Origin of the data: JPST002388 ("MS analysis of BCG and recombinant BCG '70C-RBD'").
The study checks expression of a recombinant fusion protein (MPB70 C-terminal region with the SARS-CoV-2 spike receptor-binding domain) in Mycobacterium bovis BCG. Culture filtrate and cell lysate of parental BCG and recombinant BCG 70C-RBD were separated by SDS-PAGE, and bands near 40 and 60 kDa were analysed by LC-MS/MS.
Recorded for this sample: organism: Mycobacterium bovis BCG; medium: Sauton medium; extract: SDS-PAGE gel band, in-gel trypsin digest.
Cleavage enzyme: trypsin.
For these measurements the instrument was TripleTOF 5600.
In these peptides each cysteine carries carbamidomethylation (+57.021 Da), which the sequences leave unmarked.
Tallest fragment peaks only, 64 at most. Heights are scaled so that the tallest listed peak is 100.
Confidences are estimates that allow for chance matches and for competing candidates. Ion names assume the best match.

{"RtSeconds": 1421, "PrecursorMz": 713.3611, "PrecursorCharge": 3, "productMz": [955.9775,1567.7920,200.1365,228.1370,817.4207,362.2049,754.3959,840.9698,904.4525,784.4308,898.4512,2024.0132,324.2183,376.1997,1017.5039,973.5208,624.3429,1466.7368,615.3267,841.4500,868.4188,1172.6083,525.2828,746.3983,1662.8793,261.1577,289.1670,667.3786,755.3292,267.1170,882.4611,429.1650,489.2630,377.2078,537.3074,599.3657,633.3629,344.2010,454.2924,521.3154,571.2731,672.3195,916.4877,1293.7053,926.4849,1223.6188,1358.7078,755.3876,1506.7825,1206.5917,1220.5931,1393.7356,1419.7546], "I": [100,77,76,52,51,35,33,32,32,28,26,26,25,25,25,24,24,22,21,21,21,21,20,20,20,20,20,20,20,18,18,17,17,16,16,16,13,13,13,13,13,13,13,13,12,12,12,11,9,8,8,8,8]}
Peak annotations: y2 +NK (261.1577); y3 +T (362.2049); y5 +VY (624.3429); y12 (1466.7368); y13 +T (1567.7920); y15 2+ +DI (898.4512); y16 2+ +D (955.9775); y17 +L (2024.0132); b2 +NL (228.1370); b5 +DDI (571.2731); b6 +T (672.3195); y14-H2O (1662.8793); a2 (200.1365)
Top candidate: NLDDITTDEIRDIVYTNK (fairly high, 90%)
PTMs: none
Elemental formula: C91H148N24O35
Calculated mass: 2137.0539 Da
Error: +3.5 ppm
Cleavages seen: 8 of 17
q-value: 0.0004